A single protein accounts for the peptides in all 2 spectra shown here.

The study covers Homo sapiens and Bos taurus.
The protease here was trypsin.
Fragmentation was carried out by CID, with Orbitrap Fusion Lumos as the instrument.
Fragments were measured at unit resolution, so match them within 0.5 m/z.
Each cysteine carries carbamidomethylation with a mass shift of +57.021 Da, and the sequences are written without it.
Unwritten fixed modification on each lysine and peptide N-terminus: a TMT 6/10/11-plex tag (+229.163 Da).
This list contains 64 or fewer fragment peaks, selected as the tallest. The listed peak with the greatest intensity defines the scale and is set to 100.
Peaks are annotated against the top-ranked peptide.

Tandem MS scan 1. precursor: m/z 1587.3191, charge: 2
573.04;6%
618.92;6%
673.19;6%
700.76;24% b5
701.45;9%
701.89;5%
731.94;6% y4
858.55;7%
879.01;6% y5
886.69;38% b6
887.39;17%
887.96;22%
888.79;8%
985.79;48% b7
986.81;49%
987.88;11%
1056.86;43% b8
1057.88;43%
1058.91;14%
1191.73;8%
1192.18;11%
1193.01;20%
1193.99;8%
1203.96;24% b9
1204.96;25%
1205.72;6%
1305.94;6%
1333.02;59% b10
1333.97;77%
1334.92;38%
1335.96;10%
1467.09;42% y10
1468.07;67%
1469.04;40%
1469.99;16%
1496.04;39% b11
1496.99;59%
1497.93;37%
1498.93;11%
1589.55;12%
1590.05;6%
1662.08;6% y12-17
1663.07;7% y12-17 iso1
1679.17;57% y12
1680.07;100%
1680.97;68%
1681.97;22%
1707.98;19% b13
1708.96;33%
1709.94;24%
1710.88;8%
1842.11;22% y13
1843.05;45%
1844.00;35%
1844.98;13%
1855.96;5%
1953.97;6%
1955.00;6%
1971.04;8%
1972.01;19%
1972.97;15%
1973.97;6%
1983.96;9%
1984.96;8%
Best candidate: VENGAWVAFEYPDFQGQQFILEK - 99%

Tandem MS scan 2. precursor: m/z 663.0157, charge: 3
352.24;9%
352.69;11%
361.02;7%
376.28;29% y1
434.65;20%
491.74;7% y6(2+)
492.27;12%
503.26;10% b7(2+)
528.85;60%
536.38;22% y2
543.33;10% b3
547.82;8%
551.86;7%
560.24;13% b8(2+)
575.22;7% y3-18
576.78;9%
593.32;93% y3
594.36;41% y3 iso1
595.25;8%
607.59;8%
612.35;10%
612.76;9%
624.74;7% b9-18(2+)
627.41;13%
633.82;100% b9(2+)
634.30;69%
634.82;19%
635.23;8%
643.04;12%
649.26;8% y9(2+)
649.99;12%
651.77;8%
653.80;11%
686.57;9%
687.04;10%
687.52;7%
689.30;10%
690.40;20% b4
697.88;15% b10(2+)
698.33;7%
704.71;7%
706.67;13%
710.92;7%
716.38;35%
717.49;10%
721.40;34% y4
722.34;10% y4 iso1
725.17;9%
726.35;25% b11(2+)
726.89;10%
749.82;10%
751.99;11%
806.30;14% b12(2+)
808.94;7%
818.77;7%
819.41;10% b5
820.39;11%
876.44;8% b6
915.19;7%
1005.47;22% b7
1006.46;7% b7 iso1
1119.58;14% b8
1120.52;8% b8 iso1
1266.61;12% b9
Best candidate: VTLFEGENFQGCK - 99%

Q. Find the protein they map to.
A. Beta-crystallin A2 (CRYBA2, P26444, Bos taurus).

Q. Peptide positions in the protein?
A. VENGAWVAFEYPDFQGQQFILEK (50-72), VTLFEGENFQGCK (108-120).

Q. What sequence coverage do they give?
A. Residues covered: 36; residues in the protein: 197; coverage: 18%.